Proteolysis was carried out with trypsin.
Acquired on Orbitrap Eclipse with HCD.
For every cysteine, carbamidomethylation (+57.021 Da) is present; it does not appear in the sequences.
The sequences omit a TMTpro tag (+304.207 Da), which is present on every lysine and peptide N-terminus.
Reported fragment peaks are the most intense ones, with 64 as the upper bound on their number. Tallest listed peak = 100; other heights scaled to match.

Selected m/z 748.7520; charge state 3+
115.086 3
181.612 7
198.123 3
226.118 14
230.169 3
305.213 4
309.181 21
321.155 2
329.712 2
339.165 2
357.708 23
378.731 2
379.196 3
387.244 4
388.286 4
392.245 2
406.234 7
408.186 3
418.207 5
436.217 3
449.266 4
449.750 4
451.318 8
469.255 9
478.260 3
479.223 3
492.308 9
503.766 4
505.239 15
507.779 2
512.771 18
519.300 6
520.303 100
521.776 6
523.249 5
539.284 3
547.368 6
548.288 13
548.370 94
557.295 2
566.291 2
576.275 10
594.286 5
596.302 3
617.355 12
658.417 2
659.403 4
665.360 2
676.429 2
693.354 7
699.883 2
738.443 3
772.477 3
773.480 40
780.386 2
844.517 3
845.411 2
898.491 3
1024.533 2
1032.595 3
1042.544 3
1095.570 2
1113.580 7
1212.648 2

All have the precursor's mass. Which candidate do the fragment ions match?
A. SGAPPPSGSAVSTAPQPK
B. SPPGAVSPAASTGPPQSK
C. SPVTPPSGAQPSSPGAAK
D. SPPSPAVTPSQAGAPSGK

Candidate A. Matched b and y ions stand at 15 for A, 2 for B, 2 for C and 2 for D.

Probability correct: 0.99
Assignments:
internal PQ-CO	198.12
internal PQ	226.12
tag ion	305.21
internal PPSG	339.17
y4-NH3++	378.73
internal PPPS	379.20
y4++	387.24
b1+	392.25
internal PPPSG	436.22
b2+	449.27
y1+	451.32
a3+	492.31
b3+	520.30
internal PPPSGS	523.25
y2+	548.37
b4+	617.36
y3-H2O+	658.42
y3-NH3+	659.40
y3+	676.43
y4+	773.48
y5+	844.52
b7+	898.49
b9-H2O+	1024.53
y7+	1032.60
b9+	1042.54
b10-H2O+	1095.57
b10+	1113.58
b11+	1212.65